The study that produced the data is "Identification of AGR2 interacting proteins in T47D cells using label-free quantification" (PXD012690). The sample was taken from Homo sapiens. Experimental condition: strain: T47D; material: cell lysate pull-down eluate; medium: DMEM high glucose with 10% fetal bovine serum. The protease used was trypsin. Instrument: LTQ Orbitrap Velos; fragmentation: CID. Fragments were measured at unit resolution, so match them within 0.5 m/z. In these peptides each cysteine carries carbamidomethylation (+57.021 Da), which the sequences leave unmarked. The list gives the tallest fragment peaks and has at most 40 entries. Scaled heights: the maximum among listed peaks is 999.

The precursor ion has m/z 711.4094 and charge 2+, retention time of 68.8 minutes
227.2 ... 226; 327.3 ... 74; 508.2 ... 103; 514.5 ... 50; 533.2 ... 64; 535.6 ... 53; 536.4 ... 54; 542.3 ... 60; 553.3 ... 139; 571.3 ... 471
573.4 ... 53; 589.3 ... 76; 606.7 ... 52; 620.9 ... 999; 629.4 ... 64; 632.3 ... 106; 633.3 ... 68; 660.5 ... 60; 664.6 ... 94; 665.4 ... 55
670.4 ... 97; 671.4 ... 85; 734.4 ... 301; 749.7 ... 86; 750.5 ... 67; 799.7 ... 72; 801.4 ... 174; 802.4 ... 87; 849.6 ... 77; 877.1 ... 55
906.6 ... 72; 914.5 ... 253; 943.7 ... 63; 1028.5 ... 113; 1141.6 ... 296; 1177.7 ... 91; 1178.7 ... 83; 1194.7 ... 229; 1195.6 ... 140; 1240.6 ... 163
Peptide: LAEQFVLLNLVY
Certainty: 99%
Elemental formula: C69H108N14O18 | Monoisotopic mass: 1420.7966 Da | Precursor error: +5.4 ppm | Matched intensity: 39% | Bonds covered: 7 of 11 | Source protein: Anterior gradient protein 2 homolog (AGR2, O95994) | Species: Homo sapiens | Measured neutral mass: 1420.804 Da | Order not shown by the fragments: L1-F5
Marked peaks:
y4: 508.2
y6: 734.4
b5: 589.3
b7: 801.4
b8: 914.5
b9: 1028.5
b10: 1141.6
b11: 1240.6
b5-H2O: 571.3
b6-H2O: 670.4
b7 isotope: 802.4